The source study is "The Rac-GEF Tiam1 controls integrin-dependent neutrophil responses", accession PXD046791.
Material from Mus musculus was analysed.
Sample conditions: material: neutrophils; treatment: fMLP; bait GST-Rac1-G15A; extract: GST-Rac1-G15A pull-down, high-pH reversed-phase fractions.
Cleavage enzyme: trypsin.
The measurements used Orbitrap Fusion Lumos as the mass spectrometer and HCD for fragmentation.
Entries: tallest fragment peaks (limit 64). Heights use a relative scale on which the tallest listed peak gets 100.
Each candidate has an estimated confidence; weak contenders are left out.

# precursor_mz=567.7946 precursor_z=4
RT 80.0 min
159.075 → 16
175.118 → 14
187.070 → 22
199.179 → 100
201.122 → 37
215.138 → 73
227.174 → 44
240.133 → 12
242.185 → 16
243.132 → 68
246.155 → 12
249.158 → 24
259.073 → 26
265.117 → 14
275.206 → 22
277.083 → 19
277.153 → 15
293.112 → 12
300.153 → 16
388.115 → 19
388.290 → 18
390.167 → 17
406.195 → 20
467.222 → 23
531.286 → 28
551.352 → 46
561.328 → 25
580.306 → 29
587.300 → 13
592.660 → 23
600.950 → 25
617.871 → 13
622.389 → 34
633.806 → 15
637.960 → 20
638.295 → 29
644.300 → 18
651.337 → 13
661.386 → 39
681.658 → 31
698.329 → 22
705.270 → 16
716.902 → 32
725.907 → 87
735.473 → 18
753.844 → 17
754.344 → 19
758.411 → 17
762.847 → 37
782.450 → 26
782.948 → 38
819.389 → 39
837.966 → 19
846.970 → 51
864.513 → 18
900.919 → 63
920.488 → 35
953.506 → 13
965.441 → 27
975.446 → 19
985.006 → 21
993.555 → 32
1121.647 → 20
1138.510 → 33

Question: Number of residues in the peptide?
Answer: The peptide has 19 residues.

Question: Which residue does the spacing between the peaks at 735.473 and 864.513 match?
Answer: For a gap of 129.040, the match is glutamate (E), with residue mass 129.043.

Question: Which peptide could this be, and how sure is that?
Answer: ADLEM[Oxidation]Q[Deamidated]IESLKEELAYLKK - firm, 99%

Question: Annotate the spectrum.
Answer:
mz,ion
159.075,a2
187.070,b2
275.206,y2
300.153,b3
388.290,y3
390.167,LEM[Oxidation] internal
551.352,y4
561.328,y9++
617.871,y10++
622.389,y5
661.386,y11++
705.270,b6
716.902,y12-H2O++
725.907,y12++
735.473,y6
782.450,y13++
782.948,y13++ isotope
837.966,y14-H2O++
846.970,y14++
864.513,y7
920.488,y15++
985.006,y16++
993.555,y8
1121.647,y9

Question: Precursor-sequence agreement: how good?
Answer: Using the theoretical m/z of 567.7974, one obtains an error of -5.0 ppm.

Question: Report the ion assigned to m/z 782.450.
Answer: That peak, m/z 782.450, is y13++: the last 13 residues (IESLKEELAYLKK), charge 2+.